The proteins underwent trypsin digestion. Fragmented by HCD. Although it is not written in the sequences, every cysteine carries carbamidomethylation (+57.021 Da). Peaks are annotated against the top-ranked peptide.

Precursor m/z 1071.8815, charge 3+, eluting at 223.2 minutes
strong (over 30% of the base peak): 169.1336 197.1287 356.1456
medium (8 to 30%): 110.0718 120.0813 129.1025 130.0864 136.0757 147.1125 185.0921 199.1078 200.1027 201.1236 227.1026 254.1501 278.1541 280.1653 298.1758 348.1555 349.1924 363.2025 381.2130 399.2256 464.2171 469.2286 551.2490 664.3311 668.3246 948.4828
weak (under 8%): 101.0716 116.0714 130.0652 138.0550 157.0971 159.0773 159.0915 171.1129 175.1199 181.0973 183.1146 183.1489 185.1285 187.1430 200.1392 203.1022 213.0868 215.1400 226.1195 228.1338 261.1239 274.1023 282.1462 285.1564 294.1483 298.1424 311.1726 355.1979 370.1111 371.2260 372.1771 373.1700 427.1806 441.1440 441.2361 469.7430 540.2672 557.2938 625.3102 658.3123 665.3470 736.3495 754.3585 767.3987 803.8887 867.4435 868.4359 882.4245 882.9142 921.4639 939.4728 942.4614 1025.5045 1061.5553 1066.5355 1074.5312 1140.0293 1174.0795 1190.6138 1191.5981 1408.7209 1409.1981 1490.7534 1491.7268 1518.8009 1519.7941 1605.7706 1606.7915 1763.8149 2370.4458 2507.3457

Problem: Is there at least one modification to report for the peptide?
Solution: Yes, it has deamidation on N17.

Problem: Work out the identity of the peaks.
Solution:
m/z 147.1125: y1
m/z 278.1541: y2
m/z 349.1924: y3
m/z 464.2171: y4
m/z 551.2490: y5
m/z 664.3311: y6
m/z 948.4828: y9
m/z 1061.5553: y10
m/z 1190.6138: y11
m/z 1490.7534: y14
m/z 1605.7706: y15
m/z 1763.8149: y17
m/z 882.4245: y17++
m/z 1074.5312: y21++
m/z 1174.0795: y23++
m/z 197.1287: b2
m/z 298.1758: b3
m/z 399.2256: b4
m/z 625.3102: b6
m/z 754.3585: b7
m/z 867.4435: b8
m/z 1066.5355: b10
m/z 129.1025: y1-H2O
m/z 130.0864: y1-NH3
m/z 261.1239: y2-NH3
m/z 280.1653: b3-H2O
m/z 381.2130: b4-H2O
m/z 736.3495: b7-H2O
m/z 1519.7941: b15-H2O
m/z 169.1336: a2
m/z 371.2260: a4
m/z 159.0773: internal SA
m/z 171.1129: internal VA
m/z 181.0973: internal TP-H2O
m/z 185.0921: internal TT-H2O
m/z 185.1285: internal IA
m/z 187.1430: internal TI-CO
m/z 199.1078: internal TP
m/z 200.1027: internal AQ
m/z 200.1392: internal QV-CO
m/z 201.1236: internal VT
m/z 203.1022: internal TT
m/z 215.1400: internal TI
m/z 227.1026: internal PE
m/z 228.1338: internal QV
m/z 274.1023: internal SAN(+0.98)
m/z 285.1564: internal IGN
m/z 356.1456: internal PEE
m/z 372.1771: internal EEI
m/z 373.1700: internal DKE
m/z 469.2286: internal PEEI
m/z 540.2672: internal PEEIA
m/z 668.3246: internal PEEIAQ
m/z 101.0716: Q immonium

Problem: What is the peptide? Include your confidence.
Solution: {"PVTTPEEIAQVATISAN(+0.98)GDKEIGNIISDAMK": "confident, 99%"}

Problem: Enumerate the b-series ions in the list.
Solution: b2, b3, b4, b6, b7, b8 and b10.

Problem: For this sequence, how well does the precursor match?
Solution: Compared with the calculated m/z (1071.8780), the error amounts to +3.2 ppm.

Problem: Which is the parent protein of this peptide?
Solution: 60 kDa heat shock protein, mitochondrial (HSPD1, P10809), residues 161 to 191.

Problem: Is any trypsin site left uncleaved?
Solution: n = 1; after K20.